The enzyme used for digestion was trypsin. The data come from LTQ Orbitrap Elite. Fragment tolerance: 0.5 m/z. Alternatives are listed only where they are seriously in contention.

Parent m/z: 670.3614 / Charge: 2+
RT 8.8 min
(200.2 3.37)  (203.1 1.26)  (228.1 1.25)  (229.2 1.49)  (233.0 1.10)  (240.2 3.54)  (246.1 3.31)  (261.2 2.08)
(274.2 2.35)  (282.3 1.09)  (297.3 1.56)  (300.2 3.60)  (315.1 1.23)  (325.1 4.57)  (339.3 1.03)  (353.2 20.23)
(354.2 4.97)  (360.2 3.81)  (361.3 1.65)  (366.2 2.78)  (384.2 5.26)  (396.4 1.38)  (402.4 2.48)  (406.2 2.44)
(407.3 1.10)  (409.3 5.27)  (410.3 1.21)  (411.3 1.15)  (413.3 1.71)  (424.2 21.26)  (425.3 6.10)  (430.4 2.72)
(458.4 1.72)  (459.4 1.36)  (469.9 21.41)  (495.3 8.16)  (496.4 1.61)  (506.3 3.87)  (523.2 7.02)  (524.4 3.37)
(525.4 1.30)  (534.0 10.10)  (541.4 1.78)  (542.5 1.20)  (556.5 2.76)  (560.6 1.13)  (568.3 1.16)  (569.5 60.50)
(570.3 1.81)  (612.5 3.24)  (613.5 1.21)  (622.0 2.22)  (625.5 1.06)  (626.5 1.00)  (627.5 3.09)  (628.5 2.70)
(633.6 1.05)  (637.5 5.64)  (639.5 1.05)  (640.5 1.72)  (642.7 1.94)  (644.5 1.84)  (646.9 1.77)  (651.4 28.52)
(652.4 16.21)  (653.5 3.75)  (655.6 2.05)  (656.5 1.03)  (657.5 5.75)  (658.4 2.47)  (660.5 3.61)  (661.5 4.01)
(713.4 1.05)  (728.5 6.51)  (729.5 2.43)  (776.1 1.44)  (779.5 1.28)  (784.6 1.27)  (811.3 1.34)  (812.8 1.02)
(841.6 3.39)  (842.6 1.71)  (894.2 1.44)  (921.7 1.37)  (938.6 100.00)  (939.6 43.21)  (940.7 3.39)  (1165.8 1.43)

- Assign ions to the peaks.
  {"556.5": "y4+", "657.5": "y5+", "728.5": "y6+", "841.6": "y7+", "938.6": "y8+", "469.9": "y8++", "534.0": "y9++", "569.5": "y10++", "274.2": "b3+", "402.4": "b4+", "612.5": "b6+", "384.2": "b4-H2O+", "246.1": "a3+", "661.5": "prec-H2O++", "613.5": "b6+ isotope", "658.4": "y5+ isotope", "729.5": "y6+ isotope", "842.6": "y7+ isotope", "939.6": "y8+ isotope"}

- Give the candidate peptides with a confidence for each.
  {"SDAKPIATMHIR": "99%"}

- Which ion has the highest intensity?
  Ion: y8+. m/z: 938.6. Corresponds to the last 8 residues (PIATMHIR), charge 1+.

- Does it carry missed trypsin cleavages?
  It has none.

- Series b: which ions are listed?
  b3, b4 and b6.